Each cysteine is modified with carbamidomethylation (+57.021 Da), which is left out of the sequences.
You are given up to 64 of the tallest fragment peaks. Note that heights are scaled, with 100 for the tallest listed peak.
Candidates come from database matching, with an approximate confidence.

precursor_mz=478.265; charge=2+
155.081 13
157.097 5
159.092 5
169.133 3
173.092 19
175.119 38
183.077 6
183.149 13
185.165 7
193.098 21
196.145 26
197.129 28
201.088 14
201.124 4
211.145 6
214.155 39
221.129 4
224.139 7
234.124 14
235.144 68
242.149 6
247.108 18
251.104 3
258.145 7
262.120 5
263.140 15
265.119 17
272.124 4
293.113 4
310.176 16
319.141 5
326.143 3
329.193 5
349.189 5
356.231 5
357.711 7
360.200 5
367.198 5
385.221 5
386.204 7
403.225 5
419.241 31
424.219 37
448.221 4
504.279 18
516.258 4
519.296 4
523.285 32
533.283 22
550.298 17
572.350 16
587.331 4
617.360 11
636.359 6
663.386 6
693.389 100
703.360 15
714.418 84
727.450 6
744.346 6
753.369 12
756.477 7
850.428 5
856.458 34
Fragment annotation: 310.18 y2, 367.20 y3, 424.22 y4, 523.29 y5, 693.39 y7, 856.46 y8, 263.14 b2, 349.19 y3-H2O, 235.14 a2
Peptide call: VYGIVGGYK
Confidence: 99%
PTMs: none | Molecular formula: C46H70N10O12 | Theoretical neutral mass: 954.5175 Da | Backbone bonds with an ion: 6 of 8 | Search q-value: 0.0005 | Measured neutral mass: 954.515 Da | Order not shown by the fragments: G3-I4, Y8-K9

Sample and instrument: Conditions of this sample: organism: Thalassiosira pseudonana; strain: CCMP1335; material: whole cells; treatment: cobalt added (no zinc); time: log phase; medium: EDTA-buffered trace metal seawater medium. The digesting enzyme was trypsin. The peptides were measured on Q Exactive.